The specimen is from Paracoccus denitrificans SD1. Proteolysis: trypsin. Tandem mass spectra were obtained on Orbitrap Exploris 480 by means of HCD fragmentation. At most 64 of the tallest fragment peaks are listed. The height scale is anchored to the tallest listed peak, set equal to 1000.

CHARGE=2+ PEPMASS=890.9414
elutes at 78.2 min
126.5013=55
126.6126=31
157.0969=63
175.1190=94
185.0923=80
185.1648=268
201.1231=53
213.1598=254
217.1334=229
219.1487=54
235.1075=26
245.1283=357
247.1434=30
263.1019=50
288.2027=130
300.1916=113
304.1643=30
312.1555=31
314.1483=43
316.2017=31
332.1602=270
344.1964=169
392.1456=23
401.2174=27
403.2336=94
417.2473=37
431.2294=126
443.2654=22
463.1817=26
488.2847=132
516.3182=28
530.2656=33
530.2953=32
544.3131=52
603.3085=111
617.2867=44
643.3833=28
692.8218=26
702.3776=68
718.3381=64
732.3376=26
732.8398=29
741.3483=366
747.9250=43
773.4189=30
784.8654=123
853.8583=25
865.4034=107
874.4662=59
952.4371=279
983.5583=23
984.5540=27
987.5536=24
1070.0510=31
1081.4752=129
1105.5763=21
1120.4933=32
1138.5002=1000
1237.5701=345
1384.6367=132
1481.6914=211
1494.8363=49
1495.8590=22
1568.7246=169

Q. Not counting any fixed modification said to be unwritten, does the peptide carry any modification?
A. No, nothing to report.

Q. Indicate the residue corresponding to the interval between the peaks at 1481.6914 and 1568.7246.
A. The spacing of 87.0332 matches serine (S), whose residue mass is 87.0320.

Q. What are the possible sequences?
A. VISPFVGESFDDAELR
Assignment confidence: almost certain

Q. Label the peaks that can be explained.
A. internal-VG 157.0969, y1 175.1190, internal-SP 185.0923, a2 185.1648, internal-IS 201.1231, b2 213.1598, internal-PF-CO 217.1334, internal-FV-CO 219.1487, internal-SF 235.1075, internal-PF 245.1283, internal-FV 247.1434, internal-FD 263.1019, y2 288.2027, b3 300.1916, internal-FVG 304.1643, internal-SPF-H2O 314.1483, internal-SPF 332.1602, internal-PFV 344.1964, internal-PFVG 401.2174, y3 417.2473, internal-SPFV 431.2294, y4 488.2847, a5 516.3182, b5 544.3131, y5 603.3085, b6 643.3833, y12++ 692.8218, y6 718.3381, y13-H2O++ 732.3376, y13-NH3++ 732.8398, y13++ 741.3483, y14++ 784.8654, y7 865.4034, y8 952.4371, y9 1081.4752, y10-H2O 1120.4933, y10 1138.5002, y11 1237.5701, y12 1384.6367, y13 1481.6914, y14 1568.7246